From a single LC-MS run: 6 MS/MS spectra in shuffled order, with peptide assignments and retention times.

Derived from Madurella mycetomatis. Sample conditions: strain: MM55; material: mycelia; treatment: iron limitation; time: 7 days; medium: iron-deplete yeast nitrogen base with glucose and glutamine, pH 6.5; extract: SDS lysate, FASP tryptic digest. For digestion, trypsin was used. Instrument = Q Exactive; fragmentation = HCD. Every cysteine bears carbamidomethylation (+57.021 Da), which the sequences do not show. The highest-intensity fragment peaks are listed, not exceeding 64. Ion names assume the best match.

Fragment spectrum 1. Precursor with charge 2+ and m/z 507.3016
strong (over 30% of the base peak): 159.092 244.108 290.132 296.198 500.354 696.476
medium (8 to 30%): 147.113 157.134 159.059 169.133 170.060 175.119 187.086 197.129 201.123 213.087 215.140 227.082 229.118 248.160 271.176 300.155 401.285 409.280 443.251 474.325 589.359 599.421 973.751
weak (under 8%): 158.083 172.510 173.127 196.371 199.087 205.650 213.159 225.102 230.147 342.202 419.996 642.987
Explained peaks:
ion	m/z
Imm-W	159.09
int. PV-CO	169.13
y1	175.12
int. PV	197.13
int. VI	213.16
y2-NH3	271.18
a2	290.13
int. PVV	296.20
y3	401.29
int. PVVI	409.28
y4	500.35
y5	599.42
y6	696.48
Call: MWPVVILR
Conf.: firm, 99%
Elution time: 66.2 minutes

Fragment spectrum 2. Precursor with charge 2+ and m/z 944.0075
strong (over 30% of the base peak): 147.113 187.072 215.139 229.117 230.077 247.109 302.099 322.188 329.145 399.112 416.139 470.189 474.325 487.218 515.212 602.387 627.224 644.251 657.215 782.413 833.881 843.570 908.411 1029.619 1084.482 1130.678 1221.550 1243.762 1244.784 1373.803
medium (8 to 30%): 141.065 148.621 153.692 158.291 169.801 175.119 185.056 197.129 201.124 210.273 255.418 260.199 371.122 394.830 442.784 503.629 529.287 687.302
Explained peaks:
ion	m/z
y1	147.11
b2	187.07
y2	260.20
b3	302.10
int. DNV	329.15
b4-NH3	399.11
b4	416.14
y4	474.33
a5	487.22
b5	515.21
y5	602.39
b6-NH3	627.22
b6	644.25
y7	843.57
y9	1029.62
y10	1130.68
y11	1243.76
Call: ADDNVEITADKLQTLIK
Conf.: firm, 99%
Elution time: 58.7 minutes

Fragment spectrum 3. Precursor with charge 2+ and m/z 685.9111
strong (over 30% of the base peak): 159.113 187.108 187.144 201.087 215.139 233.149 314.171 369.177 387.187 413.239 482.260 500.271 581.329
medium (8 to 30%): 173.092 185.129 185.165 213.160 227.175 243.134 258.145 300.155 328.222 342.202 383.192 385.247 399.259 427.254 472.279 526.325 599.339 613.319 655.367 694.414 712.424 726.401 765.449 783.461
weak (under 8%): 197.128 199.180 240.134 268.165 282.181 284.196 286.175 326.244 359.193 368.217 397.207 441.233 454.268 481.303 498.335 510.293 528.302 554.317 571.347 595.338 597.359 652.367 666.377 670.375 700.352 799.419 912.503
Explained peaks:
ion	m/z
a2	159.11
int. AE-CO	173.09
int. IA	185.13
int. LV-CO	185.17
b2	187.11
int. II-CO	199.18
int. AE	201.09
int. LV	213.16
y2-H2O	215.14
int. II	227.18
y2	233.15
b3-H2O	240.13
int. EL	243.13
b3	258.15
int. VIA	284.20
int. VAE	300.16
int. AEL	314.17
int. LVI	326.24
y3-H2O	328.22
int. ELV	342.20
a4	359.19
b4-H2O	369.18
b4	387.19
int. VAEL	413.24
int. IAEI	427.25
a5	472.28
b5-H2O	482.26
b5	500.27
a6	571.35
b6-H2O	581.33
b6	599.34
b7-H2O	694.41
b7	712.42
b8-H2O	765.45
b8	783.46
b9	912.50
Call: SVAELVIAEIITL
Conf.: firm, 99%
Elution time: 111.3 minutes

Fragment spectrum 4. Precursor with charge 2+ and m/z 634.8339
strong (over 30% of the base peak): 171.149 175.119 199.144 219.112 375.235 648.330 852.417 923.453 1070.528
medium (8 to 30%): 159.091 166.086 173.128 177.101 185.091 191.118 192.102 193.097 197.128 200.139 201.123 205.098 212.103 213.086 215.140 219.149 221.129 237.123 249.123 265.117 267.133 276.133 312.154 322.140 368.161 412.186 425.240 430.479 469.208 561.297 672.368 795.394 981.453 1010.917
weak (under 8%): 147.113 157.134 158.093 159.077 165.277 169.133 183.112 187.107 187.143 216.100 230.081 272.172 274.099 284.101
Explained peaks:
ion	m/z
y1-NH3	158.09
int. SA	159.08
a2	171.15
int. SL-CO	173.13
y1	175.12
int. GF-CO	177.10
int. SL-H2O	183.11
int. FA-CO	191.12
b2	199.14
int. SL	201.12
int. GF	205.10
int. FA	219.11
int. FAG	276.13
y3	375.24
y5	561.30
y6	648.33
y7	795.39
y8	852.42
y9	923.45
b10	981.45
y10	1070.53
Call: VVFAGFSADSLR
Conf.: firm, 99%
Elution time: 57.7 minutes

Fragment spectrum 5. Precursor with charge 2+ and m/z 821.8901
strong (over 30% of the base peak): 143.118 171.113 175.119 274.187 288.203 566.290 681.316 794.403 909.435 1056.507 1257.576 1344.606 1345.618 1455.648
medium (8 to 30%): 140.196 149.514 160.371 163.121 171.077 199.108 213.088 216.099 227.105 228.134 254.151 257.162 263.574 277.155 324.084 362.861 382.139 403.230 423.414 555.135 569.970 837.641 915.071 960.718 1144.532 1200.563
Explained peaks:
ion	m/z
a2	143.12
b2	171.11
y1	175.12
int. QS	216.10
int. VQ	228.13
y2-NH3	257.16
y2	274.19
y3	403.23
y4	566.29
y5	681.32
y6	794.40
y7	909.44
y8	1056.51
y10	1200.56
y11	1257.58
y12	1344.61
y12 M+1	1345.62
y13-NH3	1455.65
Call: AVQSGGSFDIDYEVR
Conf.: firm, 99%
Elution time: 46.3 minutes

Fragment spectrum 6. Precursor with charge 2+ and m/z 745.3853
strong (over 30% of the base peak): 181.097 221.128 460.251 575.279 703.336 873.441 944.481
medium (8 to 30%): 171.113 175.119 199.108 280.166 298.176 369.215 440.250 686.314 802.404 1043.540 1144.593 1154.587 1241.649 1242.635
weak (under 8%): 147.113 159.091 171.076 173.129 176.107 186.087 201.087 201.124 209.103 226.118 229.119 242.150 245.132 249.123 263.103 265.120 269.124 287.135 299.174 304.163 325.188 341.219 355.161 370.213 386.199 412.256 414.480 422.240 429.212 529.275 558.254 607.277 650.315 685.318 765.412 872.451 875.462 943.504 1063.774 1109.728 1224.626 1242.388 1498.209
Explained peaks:
ion	m/z
int. VA	171.11
int. TV-CO	173.13
y1	175.12
int. PT-H2O	181.10
int. PT	199.11
int. TV	201.12
a2	221.13
int. VE	229.12
int. VAA	242.15
b2	249.12
int. PTV-H2O	280.17
y2-NH3	287.14
int. PTV	298.18
int. AVQ	299.17
y2	304.16
int. VAAV	341.22
int. PTVA	369.22
y3-NH3	386.20
b4-H2O	429.21
int. PTVAA	440.25
y4	460.25
y5-NH3	558.25
y5	575.28
y6-NH3	686.31
y6	703.34
y7	802.40
y8	873.44
y9	944.48
y10	1043.54
y11	1144.59
y12-NH3	1224.63
y12	1241.65
Call: TFPTVAAVQN(+0.98)GVER
Conf.: firm, 99%
Elution time: 42.3 minutes